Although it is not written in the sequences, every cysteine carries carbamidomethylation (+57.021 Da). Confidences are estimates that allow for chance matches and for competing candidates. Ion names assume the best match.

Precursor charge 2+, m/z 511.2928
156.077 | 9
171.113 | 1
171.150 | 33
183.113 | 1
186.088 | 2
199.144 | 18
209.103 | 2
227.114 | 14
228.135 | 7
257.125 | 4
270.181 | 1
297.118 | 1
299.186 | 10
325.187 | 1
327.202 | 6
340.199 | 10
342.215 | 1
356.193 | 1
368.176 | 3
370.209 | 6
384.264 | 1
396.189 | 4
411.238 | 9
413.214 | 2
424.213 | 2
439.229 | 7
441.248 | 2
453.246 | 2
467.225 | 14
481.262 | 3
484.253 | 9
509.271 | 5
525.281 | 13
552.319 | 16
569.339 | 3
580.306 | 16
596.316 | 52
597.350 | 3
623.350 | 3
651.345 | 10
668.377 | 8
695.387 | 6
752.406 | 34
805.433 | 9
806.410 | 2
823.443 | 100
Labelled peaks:
156.077: y1 +H
227.114: y2 +A
340.199: y3 +L
411.238: y4 +A
525.281: y5 +N
596.316: y6 +A
695.387: y7 +V
752.406: y8 +G
823.443: y9 +A
199.144: b2 +VV
270.181: b3 +A
327.202: b4 +G
209.103: y2-18
806.410: y9-17
453.246: y10-17^2
171.150: a2
171.113: internal-VA
186.088: internal-AN
228.135: internal-VAG
257.125: internal-ANA
356.193: internal-VANA
370.209: internal-ANAL
Candidates: {"VVAGVANALAH": "firm, 99%"}
Mods: none
Formula: C45H76N14O13
Mass error: -0.6 ppm
Matched intensity: 71%
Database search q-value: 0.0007
Termini: one end was not made by the enzyme

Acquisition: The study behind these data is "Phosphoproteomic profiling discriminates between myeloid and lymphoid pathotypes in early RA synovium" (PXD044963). The specimen is from Homo sapiens. Sample conditions: material: synovial tissue biopsy; clinical group: rheumatoid arthritis, lymphoid pathotype; treatment: none (treatment-naive); extract: total proteome. The peptides come from proteins digested with trypsin. The instrument in this experiment was Q Exactive.